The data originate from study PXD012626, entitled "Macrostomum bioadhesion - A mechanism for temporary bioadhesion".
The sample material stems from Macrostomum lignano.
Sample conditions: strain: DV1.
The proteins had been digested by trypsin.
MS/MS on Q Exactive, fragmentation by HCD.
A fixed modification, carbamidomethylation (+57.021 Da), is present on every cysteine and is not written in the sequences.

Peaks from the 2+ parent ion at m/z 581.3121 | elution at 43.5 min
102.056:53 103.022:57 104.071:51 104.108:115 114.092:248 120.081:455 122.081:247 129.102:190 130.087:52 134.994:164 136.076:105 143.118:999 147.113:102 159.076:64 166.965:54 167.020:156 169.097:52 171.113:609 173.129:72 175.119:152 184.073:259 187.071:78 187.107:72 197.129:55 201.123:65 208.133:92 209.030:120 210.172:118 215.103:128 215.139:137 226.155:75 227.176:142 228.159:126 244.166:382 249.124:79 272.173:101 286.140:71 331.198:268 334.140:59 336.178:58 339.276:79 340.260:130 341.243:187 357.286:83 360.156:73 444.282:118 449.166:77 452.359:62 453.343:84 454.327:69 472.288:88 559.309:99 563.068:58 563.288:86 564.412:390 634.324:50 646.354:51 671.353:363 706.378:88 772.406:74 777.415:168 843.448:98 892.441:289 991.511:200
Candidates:
#1 AVVDAFDLSPK, probability 99%
Chemical formula: C53H84N12O17 | Calculated monoisotopic mass: 1160.6077 Da | Mass error: +1.6 ppm
Peak assignments: 120.08 is imm F | 129.10 is y(1)-H2O | 130.09 is y(1)-NH3 | 143.12 is a(2) | 147.11 is y(1) | 159.08 is int. DA-CO | 171.11 is b(2) | 173.13 is int. LS-CO | 187.07 is int. DA | 187.11 is int. VD-CO | 201.12 is int. LS | 215.10 is int. VD | 226.16 is y(2)-H2O | 244.17 is y(2) | 286.14 is int. VDA | 331.20 is y(3) | 334.14 is int. DAF | 444.28 is y(4) | 449.17 is int. DAFD | 559.31 is y(5) | 706.38 is y(6) | 777.42 is y(7) | 892.44 is y(8) | 991.51 is y(9)